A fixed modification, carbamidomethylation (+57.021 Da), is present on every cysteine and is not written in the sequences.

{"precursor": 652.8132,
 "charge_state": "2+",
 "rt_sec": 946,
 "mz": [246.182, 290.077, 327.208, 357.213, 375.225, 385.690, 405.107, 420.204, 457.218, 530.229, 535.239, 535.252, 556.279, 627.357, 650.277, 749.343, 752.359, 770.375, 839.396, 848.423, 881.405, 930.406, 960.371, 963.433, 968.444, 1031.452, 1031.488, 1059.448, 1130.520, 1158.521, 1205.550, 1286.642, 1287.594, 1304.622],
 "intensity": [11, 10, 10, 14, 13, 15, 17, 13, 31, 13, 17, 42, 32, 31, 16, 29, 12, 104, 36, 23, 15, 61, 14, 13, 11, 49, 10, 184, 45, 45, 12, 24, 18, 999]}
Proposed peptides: {"GRQDVVDCEVK": "99%"}
Formula: C52H89N17O20S
Cleavages seen: 8 of 10
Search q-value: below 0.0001
Protein: Protein YhfA (yhfA, P0ADX3)
Residues the ladder does not order: G1-Q3
Matched peaks:
1304.622 prec
1059.448 b9
770.375 b7
930.406 b8
1031.452 a9
1158.521 b10
1130.520 a10
535.252 y4
556.279 b5
457.218 b4
749.343 y6
848.423 y7
405.107 internal-DCE
650.277 y5
385.690 b7++
357.213 y3-H2O
530.229 b9++
963.433 y8
375.225 y3
752.359 b7-H2O
246.182 y2

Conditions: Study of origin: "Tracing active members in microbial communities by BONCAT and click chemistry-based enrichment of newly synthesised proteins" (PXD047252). Organisms in this study: Saccharomyces cerevisiae and Escherichia coli str. K-12 substr. W3110. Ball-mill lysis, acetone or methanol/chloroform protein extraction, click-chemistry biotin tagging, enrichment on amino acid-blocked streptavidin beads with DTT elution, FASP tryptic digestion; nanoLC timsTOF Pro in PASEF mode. Recorded for this sample: extract: newly synthesised protein eluate (amino acid-blocked streptavidin beads). Digested with trypsin. The spectra were recorded on Bruker Daltonics timsTOF series.